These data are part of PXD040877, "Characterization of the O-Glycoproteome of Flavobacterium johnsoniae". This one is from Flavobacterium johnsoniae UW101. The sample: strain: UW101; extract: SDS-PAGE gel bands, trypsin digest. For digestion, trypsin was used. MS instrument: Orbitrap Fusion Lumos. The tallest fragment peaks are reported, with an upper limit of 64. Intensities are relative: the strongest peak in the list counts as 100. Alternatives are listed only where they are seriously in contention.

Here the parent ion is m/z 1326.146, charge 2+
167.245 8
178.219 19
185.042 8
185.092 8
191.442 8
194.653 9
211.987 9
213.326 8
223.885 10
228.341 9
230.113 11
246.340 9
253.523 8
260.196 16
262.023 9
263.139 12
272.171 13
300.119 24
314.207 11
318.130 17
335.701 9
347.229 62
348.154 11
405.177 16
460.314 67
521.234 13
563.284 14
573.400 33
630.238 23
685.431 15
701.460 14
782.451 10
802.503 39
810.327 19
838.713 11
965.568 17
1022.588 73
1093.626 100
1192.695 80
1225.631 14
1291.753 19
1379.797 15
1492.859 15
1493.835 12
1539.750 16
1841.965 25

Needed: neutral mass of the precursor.
Neutral mass = 2 × (m/z − 1.00728) = 2650.277 Da.

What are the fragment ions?
| m/z | ion |
|---|---|
| 185.092 | b2-H2O+ |
| 230.113 | internal TQ |
| 260.196 | y2+ |
| 300.119 | b3-H2O+ |
| 314.207 | internal ILS |
| 318.130 | b3+ |
| 347.229 | y3+ |
| 460.314 | y4+ |
| 573.400 | y5+ |
| 630.238 | b7-NH3+ |
| 701.460 | y6+ |
| 802.503 | y7+ |
| 810.327 | b8+ |
| 965.568 | y8+ |
| 1022.588 | y9+ |
| 1093.626 | y10+ |
| 1192.695 | y11+ |
| 1291.753 | y12+ |
| 1841.965 | y17+ |

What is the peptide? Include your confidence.
TTDASGNYSFDNSVVAGYTQILSLK
Certainty: 0.99

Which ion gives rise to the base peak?
The m/z 1093.626 peak is y10+, meaning the last 10 residues (AGYTQILSLK), charge 1+.